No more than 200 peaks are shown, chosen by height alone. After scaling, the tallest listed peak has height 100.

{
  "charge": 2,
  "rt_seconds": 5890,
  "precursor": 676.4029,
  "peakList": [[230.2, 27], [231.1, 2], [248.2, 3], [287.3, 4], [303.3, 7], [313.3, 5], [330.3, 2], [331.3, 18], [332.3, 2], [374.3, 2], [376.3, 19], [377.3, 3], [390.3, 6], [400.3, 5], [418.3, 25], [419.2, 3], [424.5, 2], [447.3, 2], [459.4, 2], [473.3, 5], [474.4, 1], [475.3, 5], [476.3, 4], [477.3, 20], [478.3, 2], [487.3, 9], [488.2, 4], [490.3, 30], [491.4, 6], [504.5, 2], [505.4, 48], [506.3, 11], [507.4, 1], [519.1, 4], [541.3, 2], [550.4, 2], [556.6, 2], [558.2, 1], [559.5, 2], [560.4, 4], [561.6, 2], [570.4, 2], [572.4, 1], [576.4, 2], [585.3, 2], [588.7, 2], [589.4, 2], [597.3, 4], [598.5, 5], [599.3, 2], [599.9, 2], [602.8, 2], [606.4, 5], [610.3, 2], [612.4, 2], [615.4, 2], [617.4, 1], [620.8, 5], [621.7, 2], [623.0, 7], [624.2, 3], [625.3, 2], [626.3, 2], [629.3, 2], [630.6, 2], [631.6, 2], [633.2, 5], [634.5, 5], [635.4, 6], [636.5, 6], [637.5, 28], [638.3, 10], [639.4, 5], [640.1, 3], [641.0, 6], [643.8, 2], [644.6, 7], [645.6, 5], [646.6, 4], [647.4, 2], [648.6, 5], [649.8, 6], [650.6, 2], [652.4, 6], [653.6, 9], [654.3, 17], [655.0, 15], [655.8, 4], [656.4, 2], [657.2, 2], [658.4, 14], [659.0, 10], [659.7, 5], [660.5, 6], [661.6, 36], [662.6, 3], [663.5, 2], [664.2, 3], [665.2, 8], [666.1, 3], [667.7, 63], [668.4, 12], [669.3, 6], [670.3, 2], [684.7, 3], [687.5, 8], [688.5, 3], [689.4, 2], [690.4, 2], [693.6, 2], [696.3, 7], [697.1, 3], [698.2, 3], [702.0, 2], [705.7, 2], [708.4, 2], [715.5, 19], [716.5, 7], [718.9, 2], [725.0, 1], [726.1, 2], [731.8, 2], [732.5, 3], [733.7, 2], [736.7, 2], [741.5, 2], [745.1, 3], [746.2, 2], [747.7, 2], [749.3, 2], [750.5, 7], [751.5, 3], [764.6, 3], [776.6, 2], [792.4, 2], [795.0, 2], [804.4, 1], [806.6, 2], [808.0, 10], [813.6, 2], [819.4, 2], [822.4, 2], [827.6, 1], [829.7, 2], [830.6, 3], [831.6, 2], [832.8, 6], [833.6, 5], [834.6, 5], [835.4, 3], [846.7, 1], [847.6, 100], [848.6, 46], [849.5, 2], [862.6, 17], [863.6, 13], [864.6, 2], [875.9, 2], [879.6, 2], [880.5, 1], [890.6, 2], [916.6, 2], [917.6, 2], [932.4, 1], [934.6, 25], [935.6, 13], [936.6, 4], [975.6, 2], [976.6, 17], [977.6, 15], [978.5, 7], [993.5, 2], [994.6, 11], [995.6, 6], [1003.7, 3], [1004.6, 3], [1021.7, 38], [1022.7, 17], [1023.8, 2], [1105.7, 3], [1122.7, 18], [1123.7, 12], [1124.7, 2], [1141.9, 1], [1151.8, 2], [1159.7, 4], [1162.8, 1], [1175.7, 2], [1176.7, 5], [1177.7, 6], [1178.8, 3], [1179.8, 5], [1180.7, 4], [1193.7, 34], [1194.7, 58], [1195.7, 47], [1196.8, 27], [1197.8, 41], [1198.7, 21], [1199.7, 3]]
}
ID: (+229.16)-TSSPLFNK(+229.16) - 99%
Mods: a TMT 6/10/11-plex tag on the N-terminus and a TMT 6/10/11-plex tag on K8; Elemental formula: C56[13C]8H104N12[15N]2O17; Theoretical neutral mass: 1350.7913 Da; Precursor error: -0.0 ppm; Intensity explained: 42%; Bond coverage: 7 of 7; Protein: Uncharacterized protein KIAA1671 (KIAA1671, Q9BY89); Location: 126-133; Taxon: Homo sapiens; Measured neutral mass: 1350.791 Da
Fragment annotation: 376.3 -> y1 | 490.3 -> y2 | 637.5 -> y3 | 750.5 -> y4 | 847.6 -> y5 | 934.6 -> y6 | 1021.7 -> y7 | 331.3 -> b1 | 418.3 -> b2 | 505.4 -> b3 | 715.5 -> b5 | 862.6 -> b6 | 976.6 -> b7 | 830.6 -> y5-NH3 | 916.6 -> y6-H2O | 400.3 -> b2-H2O | 487.3 -> b3-H2O | 303.3 -> a1 | 390.3 -> a2 | 477.3 -> a3 | 687.5 -> a5 | 667.7 -> prec-H2O^2+ | 377.3 -> y1 M+1 | 419.2 -> b2 M+1 | 488.2 -> b3-H2O M+1 | 491.4 -> y2 M+1 | 506.3 -> b3 M+1 | 638.3 -> y3 M+1 | 716.5 -> b5 M+1 | 751.5 -> y4 M+1 | 831.6 -> y5-NH3 M+1 | 848.6 -> y5 M+1 | 935.6 -> y6 M+1 | 1022.7 -> y7 M+1

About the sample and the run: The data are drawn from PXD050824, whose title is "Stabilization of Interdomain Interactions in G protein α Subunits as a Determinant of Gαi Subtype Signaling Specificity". Material from Homo sapiens was analysed. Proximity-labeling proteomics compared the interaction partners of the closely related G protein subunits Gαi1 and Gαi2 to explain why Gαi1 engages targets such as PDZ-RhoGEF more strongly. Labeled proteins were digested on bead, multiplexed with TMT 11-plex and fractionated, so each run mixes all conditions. The sample was digested using trypsin. Instrument: Orbitrap Fusion (fragmentation by CID). Fragment masses are of low resolution, good to about 0.5 m/z.